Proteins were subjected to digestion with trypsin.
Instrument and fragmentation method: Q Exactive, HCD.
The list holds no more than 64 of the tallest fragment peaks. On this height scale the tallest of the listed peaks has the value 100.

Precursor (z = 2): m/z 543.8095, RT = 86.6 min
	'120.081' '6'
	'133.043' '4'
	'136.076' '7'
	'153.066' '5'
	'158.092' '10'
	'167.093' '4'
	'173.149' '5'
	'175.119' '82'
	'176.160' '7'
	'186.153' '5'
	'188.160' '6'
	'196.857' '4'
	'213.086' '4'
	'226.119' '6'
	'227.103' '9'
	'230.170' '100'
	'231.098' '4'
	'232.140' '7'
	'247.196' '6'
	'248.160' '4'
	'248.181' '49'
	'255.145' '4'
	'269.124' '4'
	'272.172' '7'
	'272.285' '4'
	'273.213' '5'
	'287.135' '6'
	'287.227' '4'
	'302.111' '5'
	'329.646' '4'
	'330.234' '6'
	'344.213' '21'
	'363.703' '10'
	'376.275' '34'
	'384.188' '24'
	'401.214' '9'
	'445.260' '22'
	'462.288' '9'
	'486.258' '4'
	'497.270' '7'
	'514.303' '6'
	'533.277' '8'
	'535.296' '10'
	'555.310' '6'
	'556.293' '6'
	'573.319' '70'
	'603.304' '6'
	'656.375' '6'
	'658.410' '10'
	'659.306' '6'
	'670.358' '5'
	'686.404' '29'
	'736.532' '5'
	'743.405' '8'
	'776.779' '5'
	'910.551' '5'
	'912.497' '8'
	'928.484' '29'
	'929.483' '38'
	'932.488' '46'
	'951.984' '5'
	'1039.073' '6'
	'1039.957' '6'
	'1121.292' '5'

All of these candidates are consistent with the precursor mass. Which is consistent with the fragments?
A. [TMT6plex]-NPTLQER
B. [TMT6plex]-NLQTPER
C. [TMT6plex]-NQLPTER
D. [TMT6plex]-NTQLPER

Choose D, [TMT6plex]-NTQLPER.

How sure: probable, 95%
Fragment matches: 158.092: y1-NH3; 175.119: y1; 230.170: cleaved tag; 287.135: y2-NH3; 344.213: b1; 384.188: y3-NH3; 401.214: y3; 445.260: b2; 497.270: y4-NH3; 514.303: y4; 535.296: precursor-NH3^2; 555.310: b3-H2O; 556.293: b3-NH3; 573.319: b3; 658.410: a4; 686.404: b4; 743.405: y6; 912.497: b6